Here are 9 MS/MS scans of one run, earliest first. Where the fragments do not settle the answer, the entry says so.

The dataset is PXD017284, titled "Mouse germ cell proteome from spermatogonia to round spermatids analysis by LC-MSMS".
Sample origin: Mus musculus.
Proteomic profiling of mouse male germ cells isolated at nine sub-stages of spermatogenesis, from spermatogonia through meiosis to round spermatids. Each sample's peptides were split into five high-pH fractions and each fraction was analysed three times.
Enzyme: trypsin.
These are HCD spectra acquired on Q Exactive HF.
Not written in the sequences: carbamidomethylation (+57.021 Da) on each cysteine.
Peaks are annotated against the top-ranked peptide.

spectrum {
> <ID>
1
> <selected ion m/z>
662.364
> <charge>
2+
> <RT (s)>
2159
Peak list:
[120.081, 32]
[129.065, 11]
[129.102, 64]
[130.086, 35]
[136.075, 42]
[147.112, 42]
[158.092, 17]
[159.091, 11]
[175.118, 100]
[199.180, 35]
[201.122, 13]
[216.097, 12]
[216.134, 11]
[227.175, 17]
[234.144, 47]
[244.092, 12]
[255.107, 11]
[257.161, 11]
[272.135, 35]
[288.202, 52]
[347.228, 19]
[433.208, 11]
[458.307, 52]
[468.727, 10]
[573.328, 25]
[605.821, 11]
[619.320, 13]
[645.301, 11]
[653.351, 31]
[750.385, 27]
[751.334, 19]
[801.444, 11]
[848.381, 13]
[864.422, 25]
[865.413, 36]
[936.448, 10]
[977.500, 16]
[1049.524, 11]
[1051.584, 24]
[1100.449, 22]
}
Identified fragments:
175.118 y1
458.307 y4
573.328 y5
801.444 y7
1051.584 y9
272.135 b2
750.385 b6
865.413 b7
433.208 b7^2+
936.448 b8
468.727 b8^2+
1049.524 b9
158.092 y1-NH3
257.161 y2-NH3
255.107 b2-NH3
848.381 b7-NH3
653.351 precursor-NH3^2+
199.180 II-CO internal
227.175 II internal
First choice: RDHIIDDALVR isolated at M+1 [secure]

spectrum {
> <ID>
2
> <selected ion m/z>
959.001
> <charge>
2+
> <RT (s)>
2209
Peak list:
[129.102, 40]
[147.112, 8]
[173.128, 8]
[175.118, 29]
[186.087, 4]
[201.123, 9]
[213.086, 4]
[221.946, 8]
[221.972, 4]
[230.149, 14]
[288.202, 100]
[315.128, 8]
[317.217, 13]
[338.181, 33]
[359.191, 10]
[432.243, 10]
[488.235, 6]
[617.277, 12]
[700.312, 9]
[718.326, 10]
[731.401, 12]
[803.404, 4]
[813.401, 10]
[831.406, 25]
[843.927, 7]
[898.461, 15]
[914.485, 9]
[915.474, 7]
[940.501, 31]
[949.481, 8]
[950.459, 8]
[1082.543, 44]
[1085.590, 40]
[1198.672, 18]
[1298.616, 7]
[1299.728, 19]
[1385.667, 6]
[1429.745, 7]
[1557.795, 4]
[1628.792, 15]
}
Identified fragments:
175.118 y1
288.202 y2
731.401 y6
1085.590 y9
1198.672 y10
1299.728 y11
1557.795 y13
843.927 y14^2+
230.149 b2
359.191 b3
488.235 b4
617.277 b5
718.326 b6
831.406 b7
1628.792 b14
700.312 b6-H2O
813.401 b7-H2O
First choice: TKEEETLKPESQLDLR isolated at M+1 [probable]

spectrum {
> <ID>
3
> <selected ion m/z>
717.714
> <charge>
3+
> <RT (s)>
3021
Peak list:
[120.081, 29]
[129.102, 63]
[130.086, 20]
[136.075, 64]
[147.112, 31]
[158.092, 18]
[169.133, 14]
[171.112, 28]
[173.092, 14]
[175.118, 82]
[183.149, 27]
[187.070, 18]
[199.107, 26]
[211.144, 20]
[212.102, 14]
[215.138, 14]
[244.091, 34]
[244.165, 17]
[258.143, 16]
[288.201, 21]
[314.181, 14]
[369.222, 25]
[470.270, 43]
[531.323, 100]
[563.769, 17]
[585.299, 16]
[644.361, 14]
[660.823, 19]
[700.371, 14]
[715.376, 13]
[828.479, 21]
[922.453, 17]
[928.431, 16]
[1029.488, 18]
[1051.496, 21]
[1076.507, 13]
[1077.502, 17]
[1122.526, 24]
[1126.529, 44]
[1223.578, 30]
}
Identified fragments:
175.118 y1
369.222 y3
470.270 y4
585.299 y5
928.431 y8
1029.488 y9
1126.529 y10
563.769 y10^2+
644.361 b6
828.479 b8
158.092 y1-NH3
211.144 b2-NH3
First choice: VKESSIIAPVPTEDVDTPPR isolated at M+1 [probable]

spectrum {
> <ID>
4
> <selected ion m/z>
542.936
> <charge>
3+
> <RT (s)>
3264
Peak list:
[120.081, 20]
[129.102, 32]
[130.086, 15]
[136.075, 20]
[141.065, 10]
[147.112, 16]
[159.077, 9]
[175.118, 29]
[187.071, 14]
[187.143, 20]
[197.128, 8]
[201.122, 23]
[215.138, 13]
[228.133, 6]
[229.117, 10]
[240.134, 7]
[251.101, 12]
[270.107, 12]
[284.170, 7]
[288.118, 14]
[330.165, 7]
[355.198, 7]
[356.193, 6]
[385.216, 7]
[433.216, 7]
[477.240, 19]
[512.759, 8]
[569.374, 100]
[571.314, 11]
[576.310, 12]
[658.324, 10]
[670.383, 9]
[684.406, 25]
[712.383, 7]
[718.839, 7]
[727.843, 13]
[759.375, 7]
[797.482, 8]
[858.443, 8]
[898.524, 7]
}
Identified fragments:
175.118 y1
477.240 y5
576.310 y6
First choice: KSDIDEIVLVGGSTR plus a calcium ion in place of two protons (+37.947 Da), site not determined [uncertain]

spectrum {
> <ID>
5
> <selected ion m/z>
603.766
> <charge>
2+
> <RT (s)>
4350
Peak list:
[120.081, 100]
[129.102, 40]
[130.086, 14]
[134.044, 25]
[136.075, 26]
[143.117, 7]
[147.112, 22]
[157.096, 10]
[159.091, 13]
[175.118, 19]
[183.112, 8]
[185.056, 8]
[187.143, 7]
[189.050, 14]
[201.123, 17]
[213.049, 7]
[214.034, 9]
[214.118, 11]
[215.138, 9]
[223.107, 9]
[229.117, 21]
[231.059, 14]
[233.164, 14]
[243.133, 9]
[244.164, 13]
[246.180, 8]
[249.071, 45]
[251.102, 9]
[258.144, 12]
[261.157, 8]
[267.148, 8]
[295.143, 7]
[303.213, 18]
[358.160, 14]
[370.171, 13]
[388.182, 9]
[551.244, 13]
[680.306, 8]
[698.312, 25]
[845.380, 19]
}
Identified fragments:
134.044 y1
249.071 y2
388.182 b4
551.244 b5
698.312 b6
845.380 b7
231.059 y2-H2O
370.171 b4-H2O
680.306 b6-H2O
201.123 LD-CO internal
229.117 LD internal
233.164 FL-CO internal
261.157 FL internal
267.148 FF-CO internal
295.143 FF internal
120.081 imm F
136.075 imm Y
First choice: KSGN[Deamidated]YFFLDD [probable]

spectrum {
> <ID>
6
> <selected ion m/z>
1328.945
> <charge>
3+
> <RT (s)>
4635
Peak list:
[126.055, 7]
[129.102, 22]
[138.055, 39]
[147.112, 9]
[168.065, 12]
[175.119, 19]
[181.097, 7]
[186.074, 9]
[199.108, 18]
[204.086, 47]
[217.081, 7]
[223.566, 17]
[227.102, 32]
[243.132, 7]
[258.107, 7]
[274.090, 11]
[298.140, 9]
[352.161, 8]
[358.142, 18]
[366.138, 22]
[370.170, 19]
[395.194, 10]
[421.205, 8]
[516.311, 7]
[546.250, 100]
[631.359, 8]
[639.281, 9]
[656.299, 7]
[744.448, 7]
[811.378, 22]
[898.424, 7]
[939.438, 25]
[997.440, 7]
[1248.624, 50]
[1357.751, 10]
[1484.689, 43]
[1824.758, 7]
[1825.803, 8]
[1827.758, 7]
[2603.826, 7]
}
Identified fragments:
546.250 y6
1484.689 y15
656.299 y7-H2O
898.424 y9-H2O
1825.803 b17-NH3
298.140 PAE internal
358.142 MPE internal
370.170 QPGS internal
395.194 PPAE internal
421.205 PPPE internal
639.281 PPPESM internal
First choice: LYQGNLLEESGPPPESMPEMPTTPPAESSIEQPGSQSA isolated at M+2 [uncertain]

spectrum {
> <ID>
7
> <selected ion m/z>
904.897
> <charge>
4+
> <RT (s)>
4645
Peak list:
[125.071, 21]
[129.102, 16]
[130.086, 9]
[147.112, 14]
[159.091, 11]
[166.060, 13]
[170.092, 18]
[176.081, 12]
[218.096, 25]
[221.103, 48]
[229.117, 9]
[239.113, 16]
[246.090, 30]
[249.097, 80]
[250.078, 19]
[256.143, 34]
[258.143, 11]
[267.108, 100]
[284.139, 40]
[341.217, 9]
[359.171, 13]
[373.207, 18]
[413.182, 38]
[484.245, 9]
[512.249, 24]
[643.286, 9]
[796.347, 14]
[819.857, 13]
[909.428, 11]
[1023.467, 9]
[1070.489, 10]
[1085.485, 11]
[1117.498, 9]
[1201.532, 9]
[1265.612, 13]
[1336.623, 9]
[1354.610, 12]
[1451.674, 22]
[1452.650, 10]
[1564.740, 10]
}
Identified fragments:
147.112 y1
819.857 y14^2+
1354.610 y22^2+
1117.498 y27^3+
267.108 b2
129.102 y1-H2O
130.086 y1-NH3
258.143 y2-H2O
249.097 b2-H2O
239.113 a2
413.182 PWE internal
512.249 PWEV internal
643.286 PWEVM internal
159.091 imm W
First choice: EHPWEVMPDLYFYRDPEEIEKEEQAAAEK, carrying a calcium ion in place of two protons (+37.947 Da) at an undetermined site [uncertain]

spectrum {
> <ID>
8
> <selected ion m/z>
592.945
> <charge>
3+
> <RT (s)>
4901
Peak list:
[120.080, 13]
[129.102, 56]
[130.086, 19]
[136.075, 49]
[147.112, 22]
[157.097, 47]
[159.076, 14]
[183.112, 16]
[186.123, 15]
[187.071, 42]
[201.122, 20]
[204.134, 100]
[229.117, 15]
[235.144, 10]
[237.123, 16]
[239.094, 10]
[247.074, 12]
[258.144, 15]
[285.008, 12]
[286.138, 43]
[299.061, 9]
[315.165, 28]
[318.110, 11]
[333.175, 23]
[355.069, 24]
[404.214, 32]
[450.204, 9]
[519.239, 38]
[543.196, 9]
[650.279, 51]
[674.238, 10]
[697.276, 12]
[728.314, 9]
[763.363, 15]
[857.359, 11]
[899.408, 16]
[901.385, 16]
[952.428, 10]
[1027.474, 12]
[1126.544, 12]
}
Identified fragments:
147.112 y1
204.134 y2
333.175 y3
404.214 y4
519.239 y5
650.279 y6
763.363 y7
157.097 b2
901.385 b8
130.086 y1-NH3
186.123 y2-H2O
315.165 y3-H2O
129.102 a2
159.076 DA-CO internal
183.112 VT-H2O internal
187.071 DA internal
201.122 VT internal
229.117 VE internal
247.074 MD internal
318.110 MDA internal
136.075 imm Y
First choice: VGEVTYVELLMDAEGK and an aluminium ion in place of three protons (+23.958 Da), position not fixed by the fragments [probable]

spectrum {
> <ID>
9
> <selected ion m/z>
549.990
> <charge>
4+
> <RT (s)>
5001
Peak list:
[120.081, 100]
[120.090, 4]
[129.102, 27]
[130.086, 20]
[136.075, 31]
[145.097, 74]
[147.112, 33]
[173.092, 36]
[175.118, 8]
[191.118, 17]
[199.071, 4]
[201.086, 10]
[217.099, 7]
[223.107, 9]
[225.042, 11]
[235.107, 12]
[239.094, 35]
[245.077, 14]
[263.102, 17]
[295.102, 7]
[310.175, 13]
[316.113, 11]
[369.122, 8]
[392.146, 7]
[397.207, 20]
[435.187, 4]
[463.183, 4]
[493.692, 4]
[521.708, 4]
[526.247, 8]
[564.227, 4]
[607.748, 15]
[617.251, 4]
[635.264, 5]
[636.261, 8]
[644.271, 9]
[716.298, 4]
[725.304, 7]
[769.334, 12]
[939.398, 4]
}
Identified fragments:
147.112 y1
310.175 y2
397.207 y3
526.247 y4
769.334 y6
725.304 y12^2+
939.398 y16^2+
173.092 b2
435.187 b4
564.227 b5
635.264 b6
129.102 y1-H2O
130.086 y1-NH3
716.298 y12-H2O^2+
617.251 b6-H2O
145.097 a2
201.086 EA internal
235.107 FD-CO internal
245.077 DE internal
263.102 FD internal
316.113 DEA internal
392.146 FDE internal
463.183 AFDE internal
120.081 imm F
136.075 imm Y
First choice: TAFDEAIAELDTLNEESYK with a calcium ion in place of two protons (+37.947 Da) (unlocalised) [probable]